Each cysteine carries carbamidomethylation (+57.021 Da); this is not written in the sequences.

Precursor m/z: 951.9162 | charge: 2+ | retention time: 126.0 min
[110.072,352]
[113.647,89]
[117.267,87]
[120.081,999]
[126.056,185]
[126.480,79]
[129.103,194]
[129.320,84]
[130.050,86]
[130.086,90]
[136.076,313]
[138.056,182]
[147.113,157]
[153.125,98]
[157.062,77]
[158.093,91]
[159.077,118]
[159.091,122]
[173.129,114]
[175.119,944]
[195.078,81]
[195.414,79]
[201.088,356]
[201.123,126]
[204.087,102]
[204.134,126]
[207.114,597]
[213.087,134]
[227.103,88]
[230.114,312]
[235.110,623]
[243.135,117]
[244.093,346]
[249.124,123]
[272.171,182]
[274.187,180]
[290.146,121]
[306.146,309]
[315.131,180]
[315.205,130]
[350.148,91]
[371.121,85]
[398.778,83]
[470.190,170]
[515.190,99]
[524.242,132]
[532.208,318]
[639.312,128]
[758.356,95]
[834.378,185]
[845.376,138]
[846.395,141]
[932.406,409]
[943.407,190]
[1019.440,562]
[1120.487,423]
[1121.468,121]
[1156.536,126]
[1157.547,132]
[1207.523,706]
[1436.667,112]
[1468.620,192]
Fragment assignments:
y1 +R	175.12
y2 +D	290.15
y4 +AY	524.24
y6 +SF	758.36
y7 +S	845.38
y8 +S	932.41
y9 +S	1019.44
y10 +T	1120.49
y11 +S	1207.52
y13 +NF	1468.62
b2 +SF	235.11
b3 +A	306.15
y1-17	158.09
b5-17	532.21
a2	207.11
p-17(2+)	943.41
internal-AE	201.09
internal-EN	244.09
internal-AEN	315.13
imm. F	120.08
imm. Y	136.08
First choice: SFAENFSTSSSSFAYDR
Est. probability: 99%
PTMs: none
Share of listed intensity explained: 60%
From protein: CKLF-like MARVEL transmembrane domain-containing protein 8 (CMTM8, Q8IZV2)
Taxon: Homo sapiens
Observed mass: 1901.818 Da

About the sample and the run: The sample was obtained from Homo sapiens. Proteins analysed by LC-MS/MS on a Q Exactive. The sample: method: Q Exactive, LC-MS/MS. Tandem mass spectra were obtained by HCD.